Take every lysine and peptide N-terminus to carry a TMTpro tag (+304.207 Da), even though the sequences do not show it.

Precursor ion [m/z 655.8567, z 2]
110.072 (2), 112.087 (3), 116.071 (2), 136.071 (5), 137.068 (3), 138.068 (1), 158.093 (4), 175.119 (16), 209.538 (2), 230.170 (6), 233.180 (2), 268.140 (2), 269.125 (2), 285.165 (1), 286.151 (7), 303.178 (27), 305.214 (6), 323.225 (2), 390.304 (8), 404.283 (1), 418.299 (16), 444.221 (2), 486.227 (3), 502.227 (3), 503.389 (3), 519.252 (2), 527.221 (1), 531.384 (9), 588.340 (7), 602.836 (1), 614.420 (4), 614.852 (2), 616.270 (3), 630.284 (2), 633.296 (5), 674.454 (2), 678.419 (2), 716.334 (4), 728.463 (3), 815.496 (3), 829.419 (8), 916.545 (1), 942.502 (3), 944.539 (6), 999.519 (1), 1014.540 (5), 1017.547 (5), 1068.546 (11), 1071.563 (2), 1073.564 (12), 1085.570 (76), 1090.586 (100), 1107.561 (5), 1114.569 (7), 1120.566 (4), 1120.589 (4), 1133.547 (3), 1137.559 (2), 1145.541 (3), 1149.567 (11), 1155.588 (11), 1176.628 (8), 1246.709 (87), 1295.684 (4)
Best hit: LLM[Oxidation]NSEQR - near certain
Modifications: oxidation on M3
Formula: C48[13C]7H96N14[15N]2O18S
Share of listed intensity explained: 25%
Bond coverage: 6 of 7
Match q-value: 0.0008
Protein match: Guided entry of tail-anchored proteins factor CAMLG (CAMLG, P49069)
Position in protein: 36-43
Precursor neutral mass: 1309.699 Da
Peak identities: {"y2": 303.178, "y1": 175.119, "b1": 418.299, "b2": 531.384, "y7-CH4SO": 829.419, "a1": 390.304, "y2-NH3": 286.151, "b6-CH4SO": 944.539, "whole tag": 305.214, "y5": 633.296, "y6-CH4SO": 716.334, "y1-NH3": 158.093, "b3-CH4SO": 614.420, "a2": 503.389, "b4-CH4SO": 728.463, "y5-NH3": 616.270, "Imm-R-NH3": 112.087, "y4-NH3": 502.227, "b5-CH4SO": 815.496, "b3": 678.419, "y4": 519.252, "y2-H2O": 285.165}

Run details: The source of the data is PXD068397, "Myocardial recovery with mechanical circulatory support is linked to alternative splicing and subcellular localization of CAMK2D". The origin of the sample is Homo sapiens. The protein sample was treated with trypsin for digestion. Instrument: Q Exactive HF-X. The peak lists were processed by MaxQuant, which moves fragments of known charge to their 1+ m/z.